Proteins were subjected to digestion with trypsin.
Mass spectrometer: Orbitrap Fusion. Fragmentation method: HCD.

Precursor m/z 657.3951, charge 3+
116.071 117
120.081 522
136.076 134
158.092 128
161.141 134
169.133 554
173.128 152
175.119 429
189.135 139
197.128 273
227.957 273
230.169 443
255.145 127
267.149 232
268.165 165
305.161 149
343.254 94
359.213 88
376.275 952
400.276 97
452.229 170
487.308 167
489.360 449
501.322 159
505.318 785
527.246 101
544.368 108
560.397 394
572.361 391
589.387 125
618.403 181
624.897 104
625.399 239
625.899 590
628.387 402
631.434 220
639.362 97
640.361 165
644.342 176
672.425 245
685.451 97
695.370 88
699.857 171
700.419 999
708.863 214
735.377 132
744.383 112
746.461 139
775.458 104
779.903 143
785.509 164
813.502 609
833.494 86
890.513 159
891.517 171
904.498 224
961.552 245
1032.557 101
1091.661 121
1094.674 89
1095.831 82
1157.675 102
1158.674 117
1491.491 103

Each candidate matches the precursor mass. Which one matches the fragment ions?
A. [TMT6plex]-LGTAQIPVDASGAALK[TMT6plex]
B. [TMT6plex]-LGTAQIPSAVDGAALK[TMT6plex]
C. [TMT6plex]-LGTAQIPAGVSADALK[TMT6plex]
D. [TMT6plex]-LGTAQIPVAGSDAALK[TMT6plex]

Final answer: D, [TMT6plex]-LGTAQIPVAGSDAALK[TMT6plex]. The b and y ions that match come to 12 for A, 11 for B, 12 for C and 15 for D.

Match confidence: very strong
Interpreted peaks: 376.275 [y1 +K[TMT6plex]] | 489.360 [y2 +L] | 560.397 [y3 +A] | 631.434 [y4 +A] | 746.461 [y5 +D] | 833.494 [y6 +S] | 890.513 [y7 +G] | 961.552 [y8 +A] | 1157.675 [y10 +PV] | 343.254 [b1 +[TMT6plex]-L] | 400.276 [b2 +G] | 501.322 [b3 +T] | 572.361 [b4 +A] | 700.419 [b5 +Q] | 813.502 [b6 +I] | 544.368 [a4] | 672.425 [a5] | 785.509 [a6] | 268.165 [int(PVA)] | 527.246 [int(PVAGSD)] | 230.169 [tag ion] | 891.517 [y7 isotope] | 1158.674 [y10 isotope]